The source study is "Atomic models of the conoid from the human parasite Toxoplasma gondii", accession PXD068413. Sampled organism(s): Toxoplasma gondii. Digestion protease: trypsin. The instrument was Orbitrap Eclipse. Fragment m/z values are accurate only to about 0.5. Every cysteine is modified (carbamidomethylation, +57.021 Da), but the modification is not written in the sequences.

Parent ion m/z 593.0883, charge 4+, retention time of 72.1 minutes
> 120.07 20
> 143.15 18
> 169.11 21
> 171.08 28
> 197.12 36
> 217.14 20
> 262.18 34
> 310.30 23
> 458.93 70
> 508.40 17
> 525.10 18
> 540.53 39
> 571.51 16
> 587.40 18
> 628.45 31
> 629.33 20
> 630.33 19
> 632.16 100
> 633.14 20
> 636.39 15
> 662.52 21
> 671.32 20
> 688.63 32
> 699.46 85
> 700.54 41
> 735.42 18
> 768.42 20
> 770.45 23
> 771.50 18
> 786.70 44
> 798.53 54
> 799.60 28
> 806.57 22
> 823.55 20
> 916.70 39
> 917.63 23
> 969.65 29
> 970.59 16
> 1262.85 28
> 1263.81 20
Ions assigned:
| m/z | ion |
|---|---|
| 262.18 | y2 |
| 587.40 | y5 |
| 823.55 | y7 |
| 1262.85 | y12 |
| 632.16 | y12++ |
| 688.63 | y13++ |
| 786.70 | y15++ |
| 171.08 | b3++ |
| 628.45 | b6 |
| 699.46 | b7 |
| 798.53 | b8 |
| 806.57 | y7-NH3 |
| 770.45 | a8 |
| 700.54 | b7 13C |
| 799.60 | b8 13C |
| 1263.81 | y12 13C |
First choice: RLASAEAVPVLPGSVVHVLPDSR
Confidence: near certain, 99%
Modified residues: none | Error: +0.6 ppm | Bond coverage: 9 of 22 | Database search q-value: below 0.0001 | Source protein: NUP210 Ig-like domain-containing protein (TGME49_297745, S8GJZ6) | Location: 2708-2730 | Organism: Toxoplasma gondii | Neutral mass: 2368.324 Da | Order not fixed by the main ion series: R1-A3, S4-E6, P9-V10, P12-V16, H17-V18, L19-D21, S22-R23